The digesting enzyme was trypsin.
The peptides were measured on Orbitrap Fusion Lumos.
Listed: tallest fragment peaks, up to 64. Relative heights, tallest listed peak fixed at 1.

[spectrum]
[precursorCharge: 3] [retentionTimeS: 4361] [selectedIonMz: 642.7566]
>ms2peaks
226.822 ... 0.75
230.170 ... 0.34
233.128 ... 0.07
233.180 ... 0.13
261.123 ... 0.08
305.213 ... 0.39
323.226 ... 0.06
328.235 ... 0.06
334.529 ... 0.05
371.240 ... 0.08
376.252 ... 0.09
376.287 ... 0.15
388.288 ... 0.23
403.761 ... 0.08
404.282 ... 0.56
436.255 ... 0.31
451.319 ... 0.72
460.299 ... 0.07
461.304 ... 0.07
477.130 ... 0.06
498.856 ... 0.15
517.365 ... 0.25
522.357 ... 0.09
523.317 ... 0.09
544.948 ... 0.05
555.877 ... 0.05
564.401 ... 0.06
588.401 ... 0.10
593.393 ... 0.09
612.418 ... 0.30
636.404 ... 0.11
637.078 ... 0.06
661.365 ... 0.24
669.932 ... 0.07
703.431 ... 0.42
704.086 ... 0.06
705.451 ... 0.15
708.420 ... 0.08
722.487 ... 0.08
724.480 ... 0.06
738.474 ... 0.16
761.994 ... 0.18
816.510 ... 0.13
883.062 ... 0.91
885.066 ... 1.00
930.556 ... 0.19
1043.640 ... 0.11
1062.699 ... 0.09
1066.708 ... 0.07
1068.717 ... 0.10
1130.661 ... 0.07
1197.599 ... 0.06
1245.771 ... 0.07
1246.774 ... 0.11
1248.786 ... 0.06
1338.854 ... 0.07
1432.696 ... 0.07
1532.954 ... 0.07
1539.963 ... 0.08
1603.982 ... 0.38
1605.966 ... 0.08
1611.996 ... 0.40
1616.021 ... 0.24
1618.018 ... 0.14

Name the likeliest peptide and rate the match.
[+304.2071]-VIADLNLK[+304.2071]K[+304.2071] (near certain, 99%)

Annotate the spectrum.
- 305.213: intact tag
- 376.287: a1
- 404.282: b1
- 451.319: y1
- 498.856: y3^2+
- 517.365: b2
- 555.877: y4^2+
- 588.401: b3
- 612.418: y5^2+
- 637.078: prec-NH3^3+
- 669.932: y6^2+
- 703.431: b4
- 705.451: y7^2+
- 738.474: b8^2+
- 761.994: y8^2+
- 816.510: b5
- 930.556: b6
- 1043.640: b7
- 1338.854: y6